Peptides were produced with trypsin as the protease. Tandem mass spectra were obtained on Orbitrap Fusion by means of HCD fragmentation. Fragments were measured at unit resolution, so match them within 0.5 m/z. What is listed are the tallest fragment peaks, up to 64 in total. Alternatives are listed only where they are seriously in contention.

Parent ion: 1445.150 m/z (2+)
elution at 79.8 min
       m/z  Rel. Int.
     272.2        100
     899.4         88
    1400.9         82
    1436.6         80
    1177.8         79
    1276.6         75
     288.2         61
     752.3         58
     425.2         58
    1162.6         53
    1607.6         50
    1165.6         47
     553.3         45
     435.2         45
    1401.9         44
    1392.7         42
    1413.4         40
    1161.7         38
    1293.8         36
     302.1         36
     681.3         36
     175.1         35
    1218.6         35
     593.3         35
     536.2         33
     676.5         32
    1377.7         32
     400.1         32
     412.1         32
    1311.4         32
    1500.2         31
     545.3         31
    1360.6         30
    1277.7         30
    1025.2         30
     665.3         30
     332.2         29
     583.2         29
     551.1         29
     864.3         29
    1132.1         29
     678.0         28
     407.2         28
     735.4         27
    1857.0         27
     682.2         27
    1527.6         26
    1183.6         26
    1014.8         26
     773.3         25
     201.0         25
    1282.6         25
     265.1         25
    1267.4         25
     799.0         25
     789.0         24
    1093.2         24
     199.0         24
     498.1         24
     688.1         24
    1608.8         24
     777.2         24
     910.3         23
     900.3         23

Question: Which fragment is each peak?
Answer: 175.1 y1+ | 272.2 b3+ | 288.2 y2+ | 407.2 y3-H2O+ or a4+ | 425.2 y3+ | 435.2 b4+ | 536.2 b5+ | 553.3 y4+ | 593.3 b6+ | 681.3 y5+ | 735.4 y6-NH3+ | 752.3 y6+ | 899.4 y7+ | 900.3 y7+ isotope | 1161.7 y9+ | 1177.8 y20++ | 1276.6 y10+ | 1277.7 y10+ isotope | 1282.6 b12+ | 1607.6 y13+ | 1608.8 y13+ isotope

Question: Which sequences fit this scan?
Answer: GDVYTGLQAETFSEDDFDFAQQHLR
Reliability: 0.99

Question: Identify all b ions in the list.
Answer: b3, b4, b5, b6 and b12.